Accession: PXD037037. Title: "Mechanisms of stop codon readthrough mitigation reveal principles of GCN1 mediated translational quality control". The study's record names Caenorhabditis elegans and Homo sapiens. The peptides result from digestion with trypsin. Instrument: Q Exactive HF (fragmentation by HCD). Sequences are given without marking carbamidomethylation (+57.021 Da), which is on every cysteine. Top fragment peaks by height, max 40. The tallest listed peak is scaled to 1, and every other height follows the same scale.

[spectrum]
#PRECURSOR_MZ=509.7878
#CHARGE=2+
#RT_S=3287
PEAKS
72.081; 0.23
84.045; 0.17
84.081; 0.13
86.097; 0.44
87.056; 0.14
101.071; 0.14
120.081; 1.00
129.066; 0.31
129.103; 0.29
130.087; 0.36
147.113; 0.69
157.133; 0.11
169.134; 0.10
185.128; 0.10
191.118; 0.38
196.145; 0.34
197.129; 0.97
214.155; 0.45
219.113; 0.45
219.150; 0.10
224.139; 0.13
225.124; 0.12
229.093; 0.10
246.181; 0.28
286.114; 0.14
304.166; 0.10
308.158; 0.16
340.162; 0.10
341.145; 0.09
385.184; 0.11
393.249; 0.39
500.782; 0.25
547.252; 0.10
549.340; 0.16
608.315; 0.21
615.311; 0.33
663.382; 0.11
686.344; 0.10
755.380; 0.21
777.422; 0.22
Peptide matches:
1) QINNGVFVK 99%
Molecular formula: C46H75N13O13; Residues the ladder does not order: Q1-I2, G5-V6
Explained peaks:
  72.081 Imm-V
  84.045 Imm-Q-NH3
  84.081 Imm-K-NH3
  86.097 Imm-L/I
  87.056 Imm-N
  101.071 a1
  120.081 Imm-F
  129.103 y1-H2O
  130.087 y1-NH3
  147.113 y1
  214.155 a2
  224.139 b2-H2O
  225.124 b2-NH3
  229.093 int(NN)
  246.181 y2
  286.114 int(NNG)
  304.166 int(GVF)
  385.184 int(NNGV)
  393.249 y3
  500.782 p-H2O 2+
  549.340 y5
  608.315 b6-H2O
  663.382 y6
  755.380 b7-H2O
  777.422 y7